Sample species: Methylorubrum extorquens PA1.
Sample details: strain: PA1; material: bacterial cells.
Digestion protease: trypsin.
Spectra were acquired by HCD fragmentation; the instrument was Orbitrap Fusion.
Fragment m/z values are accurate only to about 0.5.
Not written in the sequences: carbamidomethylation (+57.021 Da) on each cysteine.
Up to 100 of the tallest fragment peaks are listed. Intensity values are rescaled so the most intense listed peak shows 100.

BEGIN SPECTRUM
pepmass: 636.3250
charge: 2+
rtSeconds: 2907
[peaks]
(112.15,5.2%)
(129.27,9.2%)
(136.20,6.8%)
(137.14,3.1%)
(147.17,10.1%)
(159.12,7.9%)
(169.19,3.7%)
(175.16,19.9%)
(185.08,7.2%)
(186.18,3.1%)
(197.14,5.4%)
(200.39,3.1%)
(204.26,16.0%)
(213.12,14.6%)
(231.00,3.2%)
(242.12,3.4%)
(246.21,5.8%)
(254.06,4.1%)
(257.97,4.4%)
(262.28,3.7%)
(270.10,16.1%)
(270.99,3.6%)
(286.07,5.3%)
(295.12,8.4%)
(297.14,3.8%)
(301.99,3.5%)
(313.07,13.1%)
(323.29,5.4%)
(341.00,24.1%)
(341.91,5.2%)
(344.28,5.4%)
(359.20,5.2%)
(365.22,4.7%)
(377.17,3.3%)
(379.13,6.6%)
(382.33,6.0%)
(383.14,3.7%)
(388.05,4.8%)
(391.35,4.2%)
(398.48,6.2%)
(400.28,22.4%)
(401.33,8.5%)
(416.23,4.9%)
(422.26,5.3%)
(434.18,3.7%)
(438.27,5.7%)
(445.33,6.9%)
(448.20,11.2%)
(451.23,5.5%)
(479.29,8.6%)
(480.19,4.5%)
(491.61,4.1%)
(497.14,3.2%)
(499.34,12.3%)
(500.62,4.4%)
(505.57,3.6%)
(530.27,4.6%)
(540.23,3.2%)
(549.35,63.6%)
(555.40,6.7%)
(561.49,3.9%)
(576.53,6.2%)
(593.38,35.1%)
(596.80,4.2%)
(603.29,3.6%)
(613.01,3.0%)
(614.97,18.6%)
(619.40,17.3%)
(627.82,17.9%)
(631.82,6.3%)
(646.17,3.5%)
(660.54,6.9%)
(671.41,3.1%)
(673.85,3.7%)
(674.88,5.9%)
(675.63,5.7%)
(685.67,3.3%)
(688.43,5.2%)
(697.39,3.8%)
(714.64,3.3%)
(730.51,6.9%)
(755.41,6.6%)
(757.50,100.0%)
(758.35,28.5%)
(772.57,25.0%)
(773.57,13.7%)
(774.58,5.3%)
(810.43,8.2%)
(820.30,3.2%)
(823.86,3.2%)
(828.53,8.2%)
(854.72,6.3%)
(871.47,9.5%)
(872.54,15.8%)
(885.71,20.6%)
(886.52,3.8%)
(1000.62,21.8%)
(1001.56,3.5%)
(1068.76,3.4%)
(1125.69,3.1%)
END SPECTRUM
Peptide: SSPDGAPVIAAMR (high)
PTMs: none | Error: +1.2 ppm | Matched intensity: 33% | Bonds covered: 9 of 12 | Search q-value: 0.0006 | Observed mass: 1270.635 Da | Order taken from the database: A11-R13
Fragment annotation:
147.17 → a2
175.16 → b2 or y1
377.17 → y3
416.23 → a5
448.20 → y4
549.35 → y11 2+
561.49 → y5
660.54 → y6
757.50 → y7
758.35 → y7 iso1
828.53 → y8
885.71 → y9
886.52 → y9 iso1
1000.62 → y10
1001.56 → y10 iso1